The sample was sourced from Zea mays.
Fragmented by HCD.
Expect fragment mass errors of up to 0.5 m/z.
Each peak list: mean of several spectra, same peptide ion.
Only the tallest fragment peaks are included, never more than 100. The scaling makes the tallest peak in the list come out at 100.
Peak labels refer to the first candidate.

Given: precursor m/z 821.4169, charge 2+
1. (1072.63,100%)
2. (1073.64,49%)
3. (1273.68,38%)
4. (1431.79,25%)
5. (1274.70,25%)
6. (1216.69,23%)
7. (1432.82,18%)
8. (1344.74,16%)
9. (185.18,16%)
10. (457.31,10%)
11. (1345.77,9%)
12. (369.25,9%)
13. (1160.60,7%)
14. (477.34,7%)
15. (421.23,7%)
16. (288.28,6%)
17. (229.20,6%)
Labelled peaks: 1072.63 (y(10)) | 1216.69 (y(12)) | 1273.68 (y(13)) | 1344.74 (y(14)) | 1431.79 (y(15)) | 369.25 (b(4)) | 421.23 (b(10)^2+) | 288.28 (y(2)-H2O) | 1073.64 (y(10) isotope) | 1274.70 (y(13) isotope) | 1345.77 (y(14) isotope) | 1432.82 (y(15) isotope)
Leading candidate: LPSAGGSPSSPLDAVMR
Assignment confidence: 0.90
Lower-ranked matches: -
Mods: none | Formula: C69H116N20O24S | Calculated mass: 1640.8192 Da | Share of listed intensity explained: 87% | Bonds covered: 6 of 16 | Order not fixed by the main ion series: L1-P2, G6-S7, P8-S10, P11-R17